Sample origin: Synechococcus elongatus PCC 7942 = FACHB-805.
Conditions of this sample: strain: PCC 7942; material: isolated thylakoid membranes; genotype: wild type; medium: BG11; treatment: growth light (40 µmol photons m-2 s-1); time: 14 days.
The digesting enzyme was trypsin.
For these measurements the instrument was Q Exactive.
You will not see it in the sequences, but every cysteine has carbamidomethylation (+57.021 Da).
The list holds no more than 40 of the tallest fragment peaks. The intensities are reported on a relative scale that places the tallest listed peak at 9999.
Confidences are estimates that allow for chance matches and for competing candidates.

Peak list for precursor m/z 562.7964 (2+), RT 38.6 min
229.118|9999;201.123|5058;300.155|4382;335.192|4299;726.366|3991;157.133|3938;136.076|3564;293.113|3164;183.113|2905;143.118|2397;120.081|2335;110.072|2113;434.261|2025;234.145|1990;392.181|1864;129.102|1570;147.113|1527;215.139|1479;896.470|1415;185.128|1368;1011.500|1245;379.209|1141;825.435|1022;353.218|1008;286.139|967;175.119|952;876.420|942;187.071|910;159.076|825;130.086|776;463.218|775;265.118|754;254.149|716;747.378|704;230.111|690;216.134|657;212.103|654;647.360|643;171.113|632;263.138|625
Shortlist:
1. LDAVYEVTSK (0.99)
Mods: none; Elemental formula: C50H81N11O18; Calculated mass: 1123.5761 Da; Precursor mass error: +1.9 ppm; Share of listed intensity explained: 72%; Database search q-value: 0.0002; From protein: Probable phosphoketolase (Synpcc7942_2080, Q31LF9); Taxon: Synechococcus elongatus; Stretches of unproven order: Y5-E6
Peak identities: 147.11 is y1; 234.15 is y2; 335.19 is y3; 434.26 is y4; 726.37 is y6; 825.44 is y7; 896.47 is y8; 1011.50 is y9; 229.12 is b2; 300.16 is b3; 129.10 is y1-18; 130.09 is y1-17; 216.13 is y2-18; 201.12 is a2; 143.12 is internal AV-28; 159.08 is internal DA-28; 171.11 is internal AV; 187.07 is internal DA; 263.14 is internal VY; 265.12 is internal YE-28; 286.14 is internal DAV; 293.11 is internal YE; 392.18 is internal VYE; 463.22 is internal AVYE; 136.08 is Imm-Y